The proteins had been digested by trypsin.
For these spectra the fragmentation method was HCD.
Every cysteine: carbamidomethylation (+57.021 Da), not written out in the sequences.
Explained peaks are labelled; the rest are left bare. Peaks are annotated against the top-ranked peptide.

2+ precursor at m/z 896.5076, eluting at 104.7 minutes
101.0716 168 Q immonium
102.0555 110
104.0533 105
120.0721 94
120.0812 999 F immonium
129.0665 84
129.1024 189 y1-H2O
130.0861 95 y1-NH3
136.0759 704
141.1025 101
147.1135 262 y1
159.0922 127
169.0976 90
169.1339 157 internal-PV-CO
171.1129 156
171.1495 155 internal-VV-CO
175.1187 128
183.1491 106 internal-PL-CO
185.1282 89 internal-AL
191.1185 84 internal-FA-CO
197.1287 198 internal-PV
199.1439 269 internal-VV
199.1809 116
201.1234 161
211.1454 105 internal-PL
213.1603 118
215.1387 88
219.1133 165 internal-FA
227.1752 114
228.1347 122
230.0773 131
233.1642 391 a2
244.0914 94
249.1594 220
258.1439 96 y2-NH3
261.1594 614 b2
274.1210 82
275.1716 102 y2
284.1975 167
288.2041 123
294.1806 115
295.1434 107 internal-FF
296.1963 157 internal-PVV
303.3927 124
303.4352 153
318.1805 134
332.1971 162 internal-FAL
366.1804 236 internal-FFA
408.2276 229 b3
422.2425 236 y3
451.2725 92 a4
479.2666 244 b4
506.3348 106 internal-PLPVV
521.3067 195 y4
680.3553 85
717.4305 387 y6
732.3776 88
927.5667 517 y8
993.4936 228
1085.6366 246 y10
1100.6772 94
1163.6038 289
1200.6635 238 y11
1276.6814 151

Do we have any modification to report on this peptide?
No modifications to list.

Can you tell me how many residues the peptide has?
Residue count: 16.

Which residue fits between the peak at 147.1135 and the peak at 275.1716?
The residue mass of glutamine (Q) is 128.0586, which matches the gap of 128.0581.

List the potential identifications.
IFFALDGTPLPVVFQK (confidence 99%)

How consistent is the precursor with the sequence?
The expected m/z is 896.5058, making the error +2.0 ppm.

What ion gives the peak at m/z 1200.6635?
The annotation at m/z 1200.6635 is y11, which stands for the last 11 residues (DGTPLPVVFQK), charge 1+.

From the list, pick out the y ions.
y1, y2, y3, y4, y6, y8, y10 and y11.